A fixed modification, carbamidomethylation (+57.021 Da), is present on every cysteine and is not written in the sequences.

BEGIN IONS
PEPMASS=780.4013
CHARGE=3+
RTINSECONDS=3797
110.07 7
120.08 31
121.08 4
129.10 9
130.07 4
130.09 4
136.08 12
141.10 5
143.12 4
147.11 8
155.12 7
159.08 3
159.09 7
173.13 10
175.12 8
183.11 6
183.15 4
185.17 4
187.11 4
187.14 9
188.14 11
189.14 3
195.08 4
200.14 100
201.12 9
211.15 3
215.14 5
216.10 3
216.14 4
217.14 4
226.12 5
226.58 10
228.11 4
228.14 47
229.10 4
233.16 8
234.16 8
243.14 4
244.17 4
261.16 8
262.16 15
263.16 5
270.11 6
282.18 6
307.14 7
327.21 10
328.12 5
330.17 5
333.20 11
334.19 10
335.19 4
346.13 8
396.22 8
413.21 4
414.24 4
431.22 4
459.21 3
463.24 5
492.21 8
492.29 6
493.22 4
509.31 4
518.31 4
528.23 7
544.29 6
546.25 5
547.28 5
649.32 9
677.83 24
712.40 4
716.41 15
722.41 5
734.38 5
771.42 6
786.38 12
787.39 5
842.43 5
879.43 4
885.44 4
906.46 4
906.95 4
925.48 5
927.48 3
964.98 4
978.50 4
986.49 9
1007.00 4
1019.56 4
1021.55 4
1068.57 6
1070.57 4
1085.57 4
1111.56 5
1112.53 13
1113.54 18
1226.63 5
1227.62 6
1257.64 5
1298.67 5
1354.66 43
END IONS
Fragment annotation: 147.11 (y1), 307.14 (y2), 463.24 (y4), 649.32 (y5), 786.38 (y6), 885.44 (y7), 986.49 (y8), 1085.57 (y9), 1354.66 (y12), 677.83 (y12²⁺), 734.38 (y13²⁺), 842.43 (y15²⁺), 906.95 (y16²⁺), 1007.00 (y18²⁺), 228.14 (b2), 327.21 (b3), 414.24 (b4), 129.10 (y1-H2O), 130.09 (y1-NH3), 396.22 (b4-H2O), 509.31 (b5-H2O), 200.14 (a2), 173.13 (int. SI-CO), 183.11 (int. SI-H2O), 183.15 (int. LP-CO), 187.11 (int. VS), 201.12 (int. SI), 211.15 (int. LP), 215.14 (int. IE-CO), 243.14 (int. IE), 270.11 (int. PGD), 328.12 (int. ETD-H2O), 330.17 (int. SIE), 346.13 (int. ETD), 459.21 (int. IETD), 110.07 (imm H), 159.09 (imm W)
Likeliest peptide: NIVSIETDLPGDVTVHWGVCK
How sure: 0.99
Could also be: nothing close
Molecular formula: C103H163N27O33S | Precursor mass error: +8.3 ppm | Matched intensity: 50% | Bond coverage: 15 of 20 | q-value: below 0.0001 | Neutral mass: 2338.182 Da

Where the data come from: The material is from Arabidopsis thaliana. Sample details: strain: Col-0; genotype: wild type; treatment: 15N metabolic labelling. The protease used was trypsin. Fragmentation by HCD; spectra measured on Orbitrap Exploris 240.